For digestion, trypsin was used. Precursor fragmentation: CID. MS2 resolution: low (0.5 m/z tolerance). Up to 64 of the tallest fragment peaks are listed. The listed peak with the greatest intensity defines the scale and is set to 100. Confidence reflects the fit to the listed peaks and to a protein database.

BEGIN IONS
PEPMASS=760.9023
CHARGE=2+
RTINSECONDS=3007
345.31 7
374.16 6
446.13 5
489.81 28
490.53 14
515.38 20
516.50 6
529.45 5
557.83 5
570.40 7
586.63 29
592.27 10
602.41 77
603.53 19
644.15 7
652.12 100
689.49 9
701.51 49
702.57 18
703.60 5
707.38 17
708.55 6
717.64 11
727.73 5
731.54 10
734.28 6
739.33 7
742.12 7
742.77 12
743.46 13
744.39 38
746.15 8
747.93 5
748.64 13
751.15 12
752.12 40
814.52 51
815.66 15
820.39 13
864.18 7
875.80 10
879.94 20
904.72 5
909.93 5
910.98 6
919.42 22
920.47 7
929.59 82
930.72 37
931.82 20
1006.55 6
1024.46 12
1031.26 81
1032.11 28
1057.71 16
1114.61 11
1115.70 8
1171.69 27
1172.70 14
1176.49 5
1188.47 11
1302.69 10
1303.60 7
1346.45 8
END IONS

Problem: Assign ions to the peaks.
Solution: y3 +AVR = 345.31, y5 +GL = 515.38, y6 +S = 602.41, y7 +V = 701.51, y8 +L = 814.52, y9 +D = 929.59, y10 +K = 1057.71, y10++ = 529.45, y11 +G = 1114.61, y11++ = 557.83, y12 +G = 1171.69, y12++ = 586.63, y13 +M = 1302.69, y13++ = 652.12, y14++ +M = 717.64, b6 = 592.27, b7 +D = 707.38, b8 +L = 820.39, b9 +V = 919.42, b10 +S = 1006.55, b12 +GL = 1176.49, b5-H2O = 446.13, precursor-H2O++ = 752.12, y5 isotope = 516.50, y6 isotope = 603.53, y7 isotope = 702.57, b7 isotope = 708.55, y8 isotope = 815.66, b9 isotope = 920.47, y9 isotope = 930.72, y11 isotope = 1115.70, y12 isotope = 1172.70, y13 isotope = 1303.60

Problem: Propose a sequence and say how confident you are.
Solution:
  SMMGGKDLVSGLAVR	0.99

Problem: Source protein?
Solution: Mitochondrial-processing peptidase subunit beta (A0A8W8LKQ2), residues 315 to 329; the same sequence is also encoded elsewhere (other genes: 8).

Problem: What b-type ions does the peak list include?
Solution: b6, b7, b8, b9, b10 and b12.

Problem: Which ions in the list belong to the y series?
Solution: y3, y5, y6, y7, y8, y9, y10, y11, y12, y13 and y14.